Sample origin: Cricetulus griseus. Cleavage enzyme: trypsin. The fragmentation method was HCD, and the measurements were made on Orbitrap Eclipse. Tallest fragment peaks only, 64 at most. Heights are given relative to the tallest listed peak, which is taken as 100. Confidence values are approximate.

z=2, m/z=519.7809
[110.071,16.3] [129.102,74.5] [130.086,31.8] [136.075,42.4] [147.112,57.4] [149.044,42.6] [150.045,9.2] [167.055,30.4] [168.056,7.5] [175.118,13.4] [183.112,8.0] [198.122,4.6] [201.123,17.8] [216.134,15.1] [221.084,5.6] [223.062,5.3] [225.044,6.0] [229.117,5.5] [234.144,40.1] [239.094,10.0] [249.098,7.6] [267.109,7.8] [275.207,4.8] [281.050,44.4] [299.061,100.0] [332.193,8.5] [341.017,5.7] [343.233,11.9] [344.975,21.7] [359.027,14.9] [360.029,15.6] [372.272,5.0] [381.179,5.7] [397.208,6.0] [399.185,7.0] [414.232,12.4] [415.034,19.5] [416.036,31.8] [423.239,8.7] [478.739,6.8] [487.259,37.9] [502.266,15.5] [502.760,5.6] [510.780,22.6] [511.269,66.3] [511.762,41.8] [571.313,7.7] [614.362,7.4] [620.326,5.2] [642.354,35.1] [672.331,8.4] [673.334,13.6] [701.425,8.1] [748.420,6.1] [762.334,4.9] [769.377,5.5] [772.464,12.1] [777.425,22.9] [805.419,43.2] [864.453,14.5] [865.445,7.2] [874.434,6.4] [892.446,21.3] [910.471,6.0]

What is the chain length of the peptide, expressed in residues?
Its length is 9 residues.

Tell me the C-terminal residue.
K, lysine.

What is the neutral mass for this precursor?
Neutral mass = 2 × (m/z − 1.00728) = 1037.547 Da.

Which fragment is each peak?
{"147.112": "y(1)", "234.144": "y(2)", "397.208": "y(3)", "769.377": "y(7)", "571.313": "b(5)", "642.354": "b(6)", "805.419": "b(7)", "892.446": "b(8)", "129.102": "y(1)-H2O", "130.086": "y(1)-NH3", "216.134": "y(2)-H2O", "874.434": "b(8)-H2O", "614.362": "a(6)", "777.425": "a(7)", "864.453": "a(8)", "510.780": "p-H2O++", "511.269": "p-NH3++", "136.075": "immonium Y"}

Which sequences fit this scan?
LRDVSAYSK
ID confidence: very strong
Could also be: nothing close

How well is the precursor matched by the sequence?
By calculation the m/z is 519.7826, which means an error of -3.2 ppm.

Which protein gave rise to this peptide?
Plectin (PLEC, Q9JI55), residues 4351 to 4359; it is shared, with other genes numbering 2.

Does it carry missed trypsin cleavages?
1 missed: after R2.